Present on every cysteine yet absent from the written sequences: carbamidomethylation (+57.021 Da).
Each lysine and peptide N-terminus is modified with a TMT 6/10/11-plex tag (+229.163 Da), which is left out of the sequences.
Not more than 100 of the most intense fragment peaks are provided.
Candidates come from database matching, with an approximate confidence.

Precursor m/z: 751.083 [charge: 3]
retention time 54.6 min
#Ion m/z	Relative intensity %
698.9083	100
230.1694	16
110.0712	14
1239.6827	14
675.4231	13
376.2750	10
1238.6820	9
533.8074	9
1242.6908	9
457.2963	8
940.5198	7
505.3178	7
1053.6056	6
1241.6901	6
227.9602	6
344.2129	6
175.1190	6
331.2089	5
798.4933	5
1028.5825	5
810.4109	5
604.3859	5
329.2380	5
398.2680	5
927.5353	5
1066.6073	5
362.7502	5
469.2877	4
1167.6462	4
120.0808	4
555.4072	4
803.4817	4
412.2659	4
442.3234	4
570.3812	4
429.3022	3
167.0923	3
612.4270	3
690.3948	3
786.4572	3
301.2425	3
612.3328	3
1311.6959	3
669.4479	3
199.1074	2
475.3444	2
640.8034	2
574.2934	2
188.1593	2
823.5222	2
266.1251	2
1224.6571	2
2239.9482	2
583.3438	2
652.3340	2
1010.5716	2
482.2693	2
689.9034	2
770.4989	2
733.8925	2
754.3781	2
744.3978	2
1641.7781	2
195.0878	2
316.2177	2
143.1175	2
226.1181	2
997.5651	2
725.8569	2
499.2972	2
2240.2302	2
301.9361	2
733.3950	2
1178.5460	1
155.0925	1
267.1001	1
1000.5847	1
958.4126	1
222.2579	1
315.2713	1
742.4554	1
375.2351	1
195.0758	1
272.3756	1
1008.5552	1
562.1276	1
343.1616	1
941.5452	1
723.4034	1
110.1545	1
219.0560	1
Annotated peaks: 376.28 -> y_1 +K | 505.32 -> y_2 +E | 604.39 -> y_3 +V | 675.42 -> y_4 +A | 803.48 -> y_5 +Q | 997.57 -> y_7 +GH | 612.33 -> y_9^2 +PE | 329.24 -> b_1 +V | 442.32 -> b_2 +L | 555.41 -> b_3 +I | 612.43 -> b_4 +G | 669.45 -> b_5 +G | 798.49 -> b_6 +E | 927.54 -> b_7 +E | 1028.58 -> b_8 +T | 1311.70 -> b_11 +PEG | 786.46 -> y_5-NH3 | 1010.57 -> b_8-H2O | 301.24 -> a_1 | 770.50 -> a_6 | 1000.58 -> a_8 | 110.07 -> H immonium | 230.17 -> tag ion
Proposed sequence: VLIGGEETPEGHQAVEK
Match confidence: 0.99
Modified residues: only the fixed ones
Chemical formula: C93[13C]8H165N23[15N]2O32
Theoretical neutral mass: 2250.2262 Da
Cleavages seen: 15 of 16
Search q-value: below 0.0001
Precursor neutral mass: 2250.227 Da
Order not fixed by the main ion series: P9-E10

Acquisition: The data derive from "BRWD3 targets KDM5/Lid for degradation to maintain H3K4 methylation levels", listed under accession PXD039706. The sample is from Drosophila melanogaster. Protease used: trypsin. Instrument: Orbitrap Fusion; fragmentation: HCD.